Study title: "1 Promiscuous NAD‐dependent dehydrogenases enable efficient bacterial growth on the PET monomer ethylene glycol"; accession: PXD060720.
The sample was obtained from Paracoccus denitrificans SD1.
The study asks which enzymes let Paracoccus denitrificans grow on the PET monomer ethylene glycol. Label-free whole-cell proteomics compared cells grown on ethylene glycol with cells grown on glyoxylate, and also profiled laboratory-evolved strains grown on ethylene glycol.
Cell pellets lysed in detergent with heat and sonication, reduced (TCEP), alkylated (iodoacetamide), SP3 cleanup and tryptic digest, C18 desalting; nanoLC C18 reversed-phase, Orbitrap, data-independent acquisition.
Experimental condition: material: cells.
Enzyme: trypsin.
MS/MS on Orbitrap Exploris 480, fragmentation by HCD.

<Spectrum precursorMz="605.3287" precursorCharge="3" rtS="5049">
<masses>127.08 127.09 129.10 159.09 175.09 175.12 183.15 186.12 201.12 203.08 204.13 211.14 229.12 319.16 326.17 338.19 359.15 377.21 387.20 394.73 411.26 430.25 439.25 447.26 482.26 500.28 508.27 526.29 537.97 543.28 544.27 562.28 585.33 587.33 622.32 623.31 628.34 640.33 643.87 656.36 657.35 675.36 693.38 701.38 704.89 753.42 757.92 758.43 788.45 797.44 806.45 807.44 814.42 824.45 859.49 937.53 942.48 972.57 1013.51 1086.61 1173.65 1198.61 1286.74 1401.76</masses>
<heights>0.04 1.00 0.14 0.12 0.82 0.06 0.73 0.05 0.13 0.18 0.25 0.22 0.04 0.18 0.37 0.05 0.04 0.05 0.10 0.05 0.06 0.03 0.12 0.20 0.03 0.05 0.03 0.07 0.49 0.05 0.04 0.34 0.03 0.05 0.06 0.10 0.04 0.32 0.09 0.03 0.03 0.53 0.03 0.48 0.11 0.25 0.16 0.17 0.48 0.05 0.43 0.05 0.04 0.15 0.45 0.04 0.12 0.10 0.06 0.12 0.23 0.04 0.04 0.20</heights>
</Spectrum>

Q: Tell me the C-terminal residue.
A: Lysine, K.

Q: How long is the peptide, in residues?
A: Length: 17 residues.

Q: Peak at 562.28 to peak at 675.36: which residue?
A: The distance between the peaks is 113.08, which fits the residue mass of leucine or isoleucine (L/I), 113.08.

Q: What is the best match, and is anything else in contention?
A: AMPIDLSNLALLDKN[+0.9840]GK [99%]

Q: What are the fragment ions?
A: 129.10 = y1-H2O, 175.09 = a2, 183.15 = internal-PI-CO, 186.12 = y2-H2O, 201.12 = internal-LS, 203.08 = b2, 204.13 = y2, 211.14 = internal-PI, 229.12 = internal-ID, 319.16 = y3, 326.17 = internal-PID, 338.19 = y6²⁺, 359.15 = internal-DKN[+0.9840], 394.73 = y7²⁺, 430.25 = y8²⁺, 439.25 = internal-PIDL, 447.26 = y4, 526.29 = internal-PIDLS, 537.97 = y15³⁺, 544.27 = y5-H2O, 562.28 = y5, 587.33 = y11²⁺, 640.33 = internal-PIDLSN, 643.87 = y12²⁺, 657.35 = y6-H2O, 675.36 = y6, 701.38 = y13²⁺, 757.92 = y14²⁺, 758.43 = y14²⁺+i, 788.45 = y7, 797.44 = y15-H2O²⁺, 806.45 = y15²⁺, 859.49 = y8, 972.57 = y9, 1086.61 = y10, 1173.65 = y11, 1286.74 = y12, 1401.76 = y13